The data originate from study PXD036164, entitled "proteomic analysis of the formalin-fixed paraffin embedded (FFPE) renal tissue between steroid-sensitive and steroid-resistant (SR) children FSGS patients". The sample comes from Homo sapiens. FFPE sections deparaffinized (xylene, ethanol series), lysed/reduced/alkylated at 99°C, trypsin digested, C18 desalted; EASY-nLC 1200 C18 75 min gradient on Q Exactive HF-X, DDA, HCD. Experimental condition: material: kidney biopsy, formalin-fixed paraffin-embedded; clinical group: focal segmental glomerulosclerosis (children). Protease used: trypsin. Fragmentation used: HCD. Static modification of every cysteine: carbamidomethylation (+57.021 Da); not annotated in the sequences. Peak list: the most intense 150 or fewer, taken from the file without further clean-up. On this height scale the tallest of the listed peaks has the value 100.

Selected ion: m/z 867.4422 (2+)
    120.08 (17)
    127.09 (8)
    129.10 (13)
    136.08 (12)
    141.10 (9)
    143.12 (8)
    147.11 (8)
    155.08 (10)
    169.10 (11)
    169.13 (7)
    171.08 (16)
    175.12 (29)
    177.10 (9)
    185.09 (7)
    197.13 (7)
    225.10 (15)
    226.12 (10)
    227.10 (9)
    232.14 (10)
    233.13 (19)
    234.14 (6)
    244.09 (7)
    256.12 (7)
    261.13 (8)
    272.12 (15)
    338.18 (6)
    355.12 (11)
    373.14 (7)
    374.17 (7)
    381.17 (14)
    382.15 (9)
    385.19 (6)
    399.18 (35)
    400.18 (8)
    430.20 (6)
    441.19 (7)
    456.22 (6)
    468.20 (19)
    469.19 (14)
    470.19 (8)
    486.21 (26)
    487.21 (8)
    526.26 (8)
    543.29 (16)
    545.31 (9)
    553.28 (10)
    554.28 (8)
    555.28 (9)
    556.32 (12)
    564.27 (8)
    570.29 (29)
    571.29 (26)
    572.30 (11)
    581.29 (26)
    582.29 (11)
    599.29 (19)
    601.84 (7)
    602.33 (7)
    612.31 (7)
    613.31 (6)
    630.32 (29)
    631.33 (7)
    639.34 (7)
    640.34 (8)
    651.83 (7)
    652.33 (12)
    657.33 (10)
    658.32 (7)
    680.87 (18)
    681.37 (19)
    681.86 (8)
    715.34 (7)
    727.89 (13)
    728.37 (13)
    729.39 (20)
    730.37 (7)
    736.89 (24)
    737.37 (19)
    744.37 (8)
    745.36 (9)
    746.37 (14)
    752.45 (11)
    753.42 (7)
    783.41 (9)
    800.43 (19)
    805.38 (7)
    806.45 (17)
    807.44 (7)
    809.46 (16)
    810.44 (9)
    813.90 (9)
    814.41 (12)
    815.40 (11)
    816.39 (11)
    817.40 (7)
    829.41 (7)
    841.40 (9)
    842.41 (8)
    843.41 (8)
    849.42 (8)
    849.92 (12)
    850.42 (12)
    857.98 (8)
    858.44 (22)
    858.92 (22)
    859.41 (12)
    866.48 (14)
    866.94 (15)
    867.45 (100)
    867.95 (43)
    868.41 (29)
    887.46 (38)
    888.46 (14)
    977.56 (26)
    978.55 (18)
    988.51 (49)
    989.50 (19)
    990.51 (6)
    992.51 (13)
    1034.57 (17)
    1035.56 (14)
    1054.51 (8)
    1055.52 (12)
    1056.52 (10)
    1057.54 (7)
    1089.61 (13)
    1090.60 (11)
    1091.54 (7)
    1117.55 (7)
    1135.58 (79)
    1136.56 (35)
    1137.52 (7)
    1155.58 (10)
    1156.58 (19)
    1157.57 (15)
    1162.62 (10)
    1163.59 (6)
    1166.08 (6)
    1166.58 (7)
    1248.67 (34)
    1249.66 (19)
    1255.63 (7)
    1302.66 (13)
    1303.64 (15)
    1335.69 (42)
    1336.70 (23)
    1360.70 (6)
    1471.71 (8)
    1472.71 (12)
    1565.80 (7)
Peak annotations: 120.08 = F immonium; 141.10 = internal-PA-28; 169.10 = internal-PA; 175.12 = y1; 185.09 = internal-SP; 225.10 = internal-HS; 272.12 = internal-AAE; 381.17 = b3-18; 382.15 = b3-17; 399.18 = b3; 400.18 = b3 13C; 468.20 = b4-18; 469.19 = b4-17; 470.19 = b4-17 13C; 486.21 = b4; 487.21 = b4 13C; 526.26 = y5-17; 543.29 = y5; 581.29 = b5-18; 582.29 = b5-18 13C; 599.29 = b5; 612.31 = y6-18; 630.32 = y6; 631.33 = y6 13C; 728.37 = y14-17^2; 729.39 = y7; 736.89 = y14^2; 746.37 = b6; 783.41 = y8-17; 800.43 = y8; 829.41 = b7-18; 858.44 = prec-18^2; 858.92 = prec-17^2; 887.46 = y9; 888.46 = y9 13C; 988.51 = y10; 1135.58 = y11; 1248.67 = y12; 1335.69 = y13; 1336.70 = y13 13C
Best candidate: FNHSIFTSAVSPAAER - 99%
Mods: none | Precursor error: +9.5 ppm | Share of listed intensity explained: 37% | Cleavages seen: 11 of 15 | Measured neutral mass: 1732.870 Da | Cleavage: one end was not made by the enzyme | Residues the ladder does not order: F1-N2, P12-E15